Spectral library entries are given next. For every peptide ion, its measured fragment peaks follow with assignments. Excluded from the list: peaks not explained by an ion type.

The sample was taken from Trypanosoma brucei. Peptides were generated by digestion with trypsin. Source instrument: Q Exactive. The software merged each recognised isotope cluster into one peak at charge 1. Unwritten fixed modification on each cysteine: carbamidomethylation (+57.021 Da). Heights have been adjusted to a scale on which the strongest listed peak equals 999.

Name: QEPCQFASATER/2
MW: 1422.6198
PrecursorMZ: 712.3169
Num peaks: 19
101.072 32 a1
102.055 16 immonium E
120.081 21 immonium F
175.120 77 y1
230.114 93 a2
240.099 116 b2-18
241.081 43 b2-17
258.111 20 b2
386.150 112 internal-PCQ
476.248 29 y4
563.280 97 y5
575.253 30 y10-17^2
617.299 15 y6-17
634.318 158 y6
703.307 120 precursor-18^2
781.383 245 y7
909.443 162 y8
1069.464 93 y9
1166.527 999 y10
Certainty: confident

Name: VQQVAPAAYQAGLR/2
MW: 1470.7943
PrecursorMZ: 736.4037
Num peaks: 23
101.072 80 immonium Q
129.066 25 internal-AG
136.076 54 immonium Y
175.120 54 y1
200.139 82 a2
211.108 73 b2-17
228.134 298 b2
257.124 58 internal-QQ
299.171 66 internal-QVA
339.167 90 b3-17
356.193 259 b3
427.229 27 internal-QQVA
455.262 30 b4
473.761 39 y9^2
526.297 36 b5
707.381 37 y6
778.417 38 y7
849.451 34 y8
946.511 999 y9
1017.550 544 y10
1116.618 210 y11
1227.643 27 y12-17
1244.675 184 y12
Certainty: confident

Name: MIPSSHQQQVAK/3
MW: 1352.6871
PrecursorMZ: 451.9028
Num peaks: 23
101.071 61 immonium Q
104.053 205 immonium M
110.072 134 immonium H
129.103 230 y1-18
130.087 112 y1-17
147.113 199 y1
157.097 61 internal-PS-28
185.093 43 internal-PS
217.137 999 a2
218.149 184 y2
245.132 104 b2
317.218 39 y3
409.184 34 internal-PSSH
497.757 44 y9-18^2
537.241 38 internal-PSSHQ
546.775 48 y10-17^2
573.339 63 y5
684.366 35 y6-17
701.397 86 y6
838.449 159 y7
925.481 158 y8
1012.520 195 y9
1109.571 707 y10
Certainty: confident

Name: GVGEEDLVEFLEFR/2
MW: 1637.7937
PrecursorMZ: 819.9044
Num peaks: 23
120.081 112 immonium F
129.103 442 a2
157.098 199 b2
159.077 88 internal-GE-28
175.119 140 y1
187.072 375 internal-GE
214.119 158 b3
286.140 77 internal-VGE
315.168 77 a4
316.114 113 internal-GEE
322.188 335 y2
343.161 69 b4
431.142 83 internal-GEED
451.231 187 y3
564.316 189 y4
569.218 74 b6-18
711.383 448 y5
840.426 999 y6
939.494 958 y7
1052.579 402 y8
1167.606 512 y9
1296.650 453 y10
1482.710 262 y12
Certainty: confident